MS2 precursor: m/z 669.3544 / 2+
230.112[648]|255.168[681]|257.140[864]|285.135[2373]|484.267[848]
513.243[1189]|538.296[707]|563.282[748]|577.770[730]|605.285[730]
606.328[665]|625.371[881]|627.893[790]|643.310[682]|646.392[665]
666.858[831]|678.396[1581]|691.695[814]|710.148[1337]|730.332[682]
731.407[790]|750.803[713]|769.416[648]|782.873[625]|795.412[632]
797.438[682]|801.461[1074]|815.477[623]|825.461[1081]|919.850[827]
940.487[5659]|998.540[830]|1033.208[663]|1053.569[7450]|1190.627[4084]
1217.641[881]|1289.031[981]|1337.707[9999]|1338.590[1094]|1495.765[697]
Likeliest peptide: FHIDFGYILGR
Confidence: 0.99
Mods: none
Elemental formula: C65H92N16O15
Error: +1.1 ppm
Matched intensity: 42%
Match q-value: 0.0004
Taxon: Mus musculus
Neutral mass: 1336.694 Da
Order not fixed by the main ion series: G6-R11
Assignments:
257.140  a2
285.135  b2
513.243  b4
678.396  y6
825.461  y7
940.487  y8
1053.569  y9
1190.627  y10

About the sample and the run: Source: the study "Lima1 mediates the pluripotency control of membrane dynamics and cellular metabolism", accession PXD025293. The biological source of the sample is Mus musculus. Conditions of this sample: treatment: proximity-dependent biotinylation of Lima1 interactors; extract: anti-biotin antibody enrichment of biotinylated peptides. The protease used was trypsin. Run on timsTOF Pro. Charge deconvolution was applied to those fragments whose charge was readable.